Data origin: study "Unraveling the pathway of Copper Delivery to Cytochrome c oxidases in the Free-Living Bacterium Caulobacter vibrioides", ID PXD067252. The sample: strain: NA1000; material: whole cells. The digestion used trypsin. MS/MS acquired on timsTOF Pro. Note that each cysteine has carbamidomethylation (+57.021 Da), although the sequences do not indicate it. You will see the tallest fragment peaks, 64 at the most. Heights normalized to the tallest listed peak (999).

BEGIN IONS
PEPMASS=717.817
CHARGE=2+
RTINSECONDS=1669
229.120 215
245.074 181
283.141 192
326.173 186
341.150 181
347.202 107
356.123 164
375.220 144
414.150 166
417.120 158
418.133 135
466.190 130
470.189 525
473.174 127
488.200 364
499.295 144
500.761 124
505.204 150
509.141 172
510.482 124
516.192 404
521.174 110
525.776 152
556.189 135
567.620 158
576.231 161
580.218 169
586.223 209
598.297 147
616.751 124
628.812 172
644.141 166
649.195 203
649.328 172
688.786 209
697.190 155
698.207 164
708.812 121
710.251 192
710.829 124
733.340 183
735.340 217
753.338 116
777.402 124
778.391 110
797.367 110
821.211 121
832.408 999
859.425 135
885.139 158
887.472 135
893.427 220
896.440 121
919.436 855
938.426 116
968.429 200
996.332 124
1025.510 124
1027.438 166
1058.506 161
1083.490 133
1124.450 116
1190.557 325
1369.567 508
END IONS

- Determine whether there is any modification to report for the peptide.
  Yes, deamidation on N1.

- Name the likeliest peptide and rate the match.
  N(+0.98)EDGVSVNEDDLK (confident)

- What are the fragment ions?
  b2 = 245.074 | y3 = 375.220 | b4 = 417.120 | a5 = 488.200 | y9-H2O++ = 500.761 | b5 = 516.192 | precursor-H2O++ = 708.812 | y6 = 733.340 | y7 = 832.408 | y8 = 919.436 | y10-NH3 = 1058.506 | y11 = 1190.557

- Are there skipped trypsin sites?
  No missed sites.

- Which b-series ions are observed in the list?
  b2, b4 and b5.